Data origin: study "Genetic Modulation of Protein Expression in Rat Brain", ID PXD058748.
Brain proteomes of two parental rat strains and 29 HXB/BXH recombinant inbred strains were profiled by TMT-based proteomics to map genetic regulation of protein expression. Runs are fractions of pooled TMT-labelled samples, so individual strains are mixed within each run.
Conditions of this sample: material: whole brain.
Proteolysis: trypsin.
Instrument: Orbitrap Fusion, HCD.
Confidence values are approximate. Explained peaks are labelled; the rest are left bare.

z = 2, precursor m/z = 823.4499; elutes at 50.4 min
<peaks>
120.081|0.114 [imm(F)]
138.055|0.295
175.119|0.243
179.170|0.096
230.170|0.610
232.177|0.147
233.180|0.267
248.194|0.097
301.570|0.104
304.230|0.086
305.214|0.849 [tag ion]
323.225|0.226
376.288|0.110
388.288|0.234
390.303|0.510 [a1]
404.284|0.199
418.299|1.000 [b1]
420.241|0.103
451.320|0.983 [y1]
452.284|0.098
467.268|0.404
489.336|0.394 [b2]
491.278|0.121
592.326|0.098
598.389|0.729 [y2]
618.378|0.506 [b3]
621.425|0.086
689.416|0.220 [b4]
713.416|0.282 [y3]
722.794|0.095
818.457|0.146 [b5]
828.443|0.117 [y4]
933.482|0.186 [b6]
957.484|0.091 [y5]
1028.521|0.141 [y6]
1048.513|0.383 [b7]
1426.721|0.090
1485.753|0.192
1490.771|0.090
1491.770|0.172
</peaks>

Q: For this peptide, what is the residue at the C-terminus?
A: Lysine, K.

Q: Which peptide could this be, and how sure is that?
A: [TMTpro]-LAEAEDDFK[TMTpro] (prob. 0.99)

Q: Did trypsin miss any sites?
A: No missed sites.

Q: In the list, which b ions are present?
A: b1, b2, b3, b4, b5, b6 and b7.

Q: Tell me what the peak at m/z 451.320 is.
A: You are looking at y1 at m/z 451.320, which corresponds to the last residue (K), charge 1+.